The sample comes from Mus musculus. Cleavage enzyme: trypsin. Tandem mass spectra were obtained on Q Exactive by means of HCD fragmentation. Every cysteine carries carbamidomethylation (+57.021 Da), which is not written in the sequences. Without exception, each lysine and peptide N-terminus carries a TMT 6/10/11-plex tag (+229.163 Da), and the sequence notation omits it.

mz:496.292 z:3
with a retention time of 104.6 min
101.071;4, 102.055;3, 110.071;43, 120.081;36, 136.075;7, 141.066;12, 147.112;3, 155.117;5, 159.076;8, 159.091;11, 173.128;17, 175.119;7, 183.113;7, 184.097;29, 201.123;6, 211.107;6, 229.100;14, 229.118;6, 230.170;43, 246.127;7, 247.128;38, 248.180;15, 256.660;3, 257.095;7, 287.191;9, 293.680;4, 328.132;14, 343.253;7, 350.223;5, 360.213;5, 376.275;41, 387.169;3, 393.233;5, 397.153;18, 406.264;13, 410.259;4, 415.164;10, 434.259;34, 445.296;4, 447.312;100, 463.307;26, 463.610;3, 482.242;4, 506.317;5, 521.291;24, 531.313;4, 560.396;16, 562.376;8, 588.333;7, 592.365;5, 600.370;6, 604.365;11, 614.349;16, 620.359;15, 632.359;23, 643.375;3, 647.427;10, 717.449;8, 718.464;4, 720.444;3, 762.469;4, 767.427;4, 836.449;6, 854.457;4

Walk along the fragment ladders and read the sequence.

Precursor (3+) at m/z 496.292: neutral mass 1485.854 Da.

The y series is read from the C-terminus and starts from water plus a proton (19.018):
y1 376.275: +357.257 = K(+229.16)
y2 463.307: +87.032 = S
y3 562.376: +99.069 = V
y5 720.444: +158.068 = a gap that may be A + S, or G + T (this step gives no order)
Spacing between the final y ion and MH+: 766.42 = unidentified residues

b ions in order from the N-terminus, measured from a proton (1.007):
b1 393.233: +392.226 = Y with the terminal +229.16
b2 521.291: +128.058 = Q
b3 620.359: +99.068 = V
b4 767.427: +147.068 = F
b5 854.457: +87.030 = S

Between the cleavages of b 854.457 and y 562.376, by the precursor mass: 71.04 = A

matched_peptide = YQVFSAVSK; calculated_mass = 1485.860 Da.

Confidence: 0.99
Peak identities: 101.071 is Imm-Q | 120.081 is Imm-F | 136.075 is Imm-Y | 230.170 is whole tag | 376.275 is y1 | 393.233 is b1 | 434.259 is y6(2+) | 445.296 is y2-H2O | 463.307 is y2 | 521.291 is b2 | 562.376 is y3 | 592.365 is a3 | 620.359 is b3 | 720.444 is y5 | 767.427 is b4 | 836.449 is b5-H2O | 854.457 is b5